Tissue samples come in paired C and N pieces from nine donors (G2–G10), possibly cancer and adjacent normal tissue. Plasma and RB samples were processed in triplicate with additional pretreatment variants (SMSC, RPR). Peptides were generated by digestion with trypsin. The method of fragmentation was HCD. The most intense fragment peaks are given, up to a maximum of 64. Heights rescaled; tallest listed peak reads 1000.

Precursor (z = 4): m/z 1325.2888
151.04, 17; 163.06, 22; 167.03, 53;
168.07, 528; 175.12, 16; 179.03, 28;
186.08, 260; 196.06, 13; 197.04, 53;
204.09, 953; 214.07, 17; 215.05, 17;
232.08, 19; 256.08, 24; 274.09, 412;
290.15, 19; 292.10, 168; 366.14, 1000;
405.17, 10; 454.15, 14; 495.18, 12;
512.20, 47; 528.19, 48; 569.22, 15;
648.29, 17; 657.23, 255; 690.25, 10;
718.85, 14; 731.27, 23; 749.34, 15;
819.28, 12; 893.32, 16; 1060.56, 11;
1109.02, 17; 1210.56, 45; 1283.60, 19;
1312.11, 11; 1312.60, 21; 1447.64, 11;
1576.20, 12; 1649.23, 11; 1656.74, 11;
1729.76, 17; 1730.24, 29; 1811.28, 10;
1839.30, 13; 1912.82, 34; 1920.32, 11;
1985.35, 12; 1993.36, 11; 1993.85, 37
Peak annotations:
y1 +R: 175.12
y2 +D: 290.15
y3 +D: 405.17
y6 +GSV: 648.29
y7 +T: 749.34
oxonium HexNAc-2H2O: 168.07
oxonium HexNAc-H2O: 186.08
oxonium HexNAc: 204.09
oxonium NeuAc-H2O: 274.09
oxonium NeuAc: 292.10
oxonium HexHexNAc: 366.14
oxonium HexHexNAcFuc: 512.20
oxonium Hex2HexNAc: 528.19
oxonium HexHexNAcNeuAc: 657.23
Y0^2+: 1109.02
Y1^2+: 1210.56
Y1+Fuc^2+: 1283.60
Y2^2+: 1312.11
Y2^2+ M+1: 1312.60
Likeliest peptide: SLGSGGSVSQLFSN[+3081.0947]FTGSVDDR - 0.90
Formula: C211H337N35O121
Precursor mass error: -0.6 ppm
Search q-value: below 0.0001
Residues whose order the peaks leave open: S1-F15, G17-V19